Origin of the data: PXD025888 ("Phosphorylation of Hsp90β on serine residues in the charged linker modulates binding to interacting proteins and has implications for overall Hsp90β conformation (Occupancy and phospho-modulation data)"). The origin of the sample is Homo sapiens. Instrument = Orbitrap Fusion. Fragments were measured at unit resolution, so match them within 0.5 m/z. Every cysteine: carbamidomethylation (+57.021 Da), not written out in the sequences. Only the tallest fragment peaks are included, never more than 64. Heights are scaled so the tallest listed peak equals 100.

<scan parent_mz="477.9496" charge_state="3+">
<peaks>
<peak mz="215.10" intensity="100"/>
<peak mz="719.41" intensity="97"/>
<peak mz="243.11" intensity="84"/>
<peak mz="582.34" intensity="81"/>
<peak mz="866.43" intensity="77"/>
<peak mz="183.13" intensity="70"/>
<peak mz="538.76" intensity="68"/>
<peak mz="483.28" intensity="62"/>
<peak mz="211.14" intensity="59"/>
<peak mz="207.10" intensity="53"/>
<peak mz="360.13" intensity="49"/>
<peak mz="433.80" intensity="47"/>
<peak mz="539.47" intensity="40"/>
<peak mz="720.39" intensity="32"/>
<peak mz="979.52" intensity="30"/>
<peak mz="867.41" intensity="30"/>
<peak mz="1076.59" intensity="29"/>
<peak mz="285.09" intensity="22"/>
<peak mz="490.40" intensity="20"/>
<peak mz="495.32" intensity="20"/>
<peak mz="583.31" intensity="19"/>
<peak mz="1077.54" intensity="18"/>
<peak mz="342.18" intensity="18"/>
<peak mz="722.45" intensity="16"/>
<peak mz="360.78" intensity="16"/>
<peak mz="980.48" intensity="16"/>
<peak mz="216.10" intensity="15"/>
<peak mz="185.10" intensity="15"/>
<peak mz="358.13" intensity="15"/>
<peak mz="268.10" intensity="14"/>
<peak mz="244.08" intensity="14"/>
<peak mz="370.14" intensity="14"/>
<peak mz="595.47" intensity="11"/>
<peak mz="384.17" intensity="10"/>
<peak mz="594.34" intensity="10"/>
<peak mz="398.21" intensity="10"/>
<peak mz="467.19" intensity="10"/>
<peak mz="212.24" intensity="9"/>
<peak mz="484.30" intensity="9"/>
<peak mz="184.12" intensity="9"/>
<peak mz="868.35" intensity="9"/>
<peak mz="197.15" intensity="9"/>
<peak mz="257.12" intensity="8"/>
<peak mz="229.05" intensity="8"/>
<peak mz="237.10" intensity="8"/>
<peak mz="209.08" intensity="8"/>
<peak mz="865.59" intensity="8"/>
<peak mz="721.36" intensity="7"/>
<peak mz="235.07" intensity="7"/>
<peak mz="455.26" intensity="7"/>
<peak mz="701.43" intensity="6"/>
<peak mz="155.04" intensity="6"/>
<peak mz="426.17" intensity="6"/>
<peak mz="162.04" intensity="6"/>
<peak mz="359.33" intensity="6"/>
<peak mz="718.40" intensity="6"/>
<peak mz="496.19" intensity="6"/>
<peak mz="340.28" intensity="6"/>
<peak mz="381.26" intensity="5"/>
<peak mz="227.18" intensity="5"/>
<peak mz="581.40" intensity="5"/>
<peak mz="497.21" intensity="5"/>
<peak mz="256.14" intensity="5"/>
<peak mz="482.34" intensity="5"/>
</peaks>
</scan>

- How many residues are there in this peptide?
  12 residues.

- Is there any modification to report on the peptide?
  Yes, it bears a heavy SILAC label on R12.

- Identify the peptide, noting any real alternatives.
  IEIPLFHVLNAR(+10.01) - 0.99

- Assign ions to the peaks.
  y1 at 185.10 | a2 at 215.10 | b2 at 243.11 | y2 at 256.14 | y6(2+) at 360.13 | y3 at 370.14 | y7(2+) at 433.80 | y4 at 483.28 | y4 isotope at 484.30 | y8(2+) at 490.40 | y9(2+) at 538.76 | y5 at 582.34 | y5 isotope at 583.31 | y10(2+) at 595.47 | y6 at 719.41 | y6 isotope at 720.39 | y7 at 866.43 | y7 isotope at 867.41 | y8 at 979.52 | y8 isotope at 980.48 | y9 at 1076.59 | y9 isotope at 1077.54

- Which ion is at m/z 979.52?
  The peak at m/z 979.52 belongs to y8, i.e. the last 8 residues (LFHVLNAR), charge 1+.